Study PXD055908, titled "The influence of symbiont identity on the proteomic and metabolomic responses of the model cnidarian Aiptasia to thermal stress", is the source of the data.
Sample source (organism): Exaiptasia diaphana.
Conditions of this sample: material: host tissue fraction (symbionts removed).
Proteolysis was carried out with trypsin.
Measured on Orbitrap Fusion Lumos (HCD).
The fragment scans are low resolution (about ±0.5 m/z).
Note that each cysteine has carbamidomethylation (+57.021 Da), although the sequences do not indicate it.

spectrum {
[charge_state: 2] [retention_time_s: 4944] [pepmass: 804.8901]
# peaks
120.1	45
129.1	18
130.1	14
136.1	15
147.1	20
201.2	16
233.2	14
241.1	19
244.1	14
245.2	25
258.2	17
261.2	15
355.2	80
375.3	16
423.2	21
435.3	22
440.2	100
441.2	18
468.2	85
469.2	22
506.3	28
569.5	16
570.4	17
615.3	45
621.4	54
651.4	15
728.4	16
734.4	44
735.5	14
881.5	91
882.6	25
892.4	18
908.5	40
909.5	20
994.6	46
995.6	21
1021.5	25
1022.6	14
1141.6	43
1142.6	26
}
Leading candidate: [Gln->pyro-Glu]-QENIFLFIDACQK
Certainty: 99%
Could also be: none in contention
PTMs: cyclisation to pyroglutamate on the N-terminus
Molecular formula: C73H109N17O22S
Theoretical neutral mass: 1607.7654 Da
Error: +0.2 ppm
Matched intensity: 72%
Bond coverage: 10 of 12
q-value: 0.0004
Observed mass: 1607.766 Da
Residues whose order the peaks leave open: Q1-E2, C11-Q12
Ion assignments:
440.2	a4
881.5	y7
468.2	b4
355.2	b3
621.4	y5
994.6	y8
120.1	imm F
615.3	b5
734.4	y6
1141.6	y9
506.3	y4
1142.6	y9 M+1
882.6	y7 M+1
435.3	y3
469.2	b4 M+1
995.6	y8 M+1
147.1	y1
241.1	b2
129.1	y1-H2O
258.2	y2-NH3
728.4	b6
735.5	y6 M+1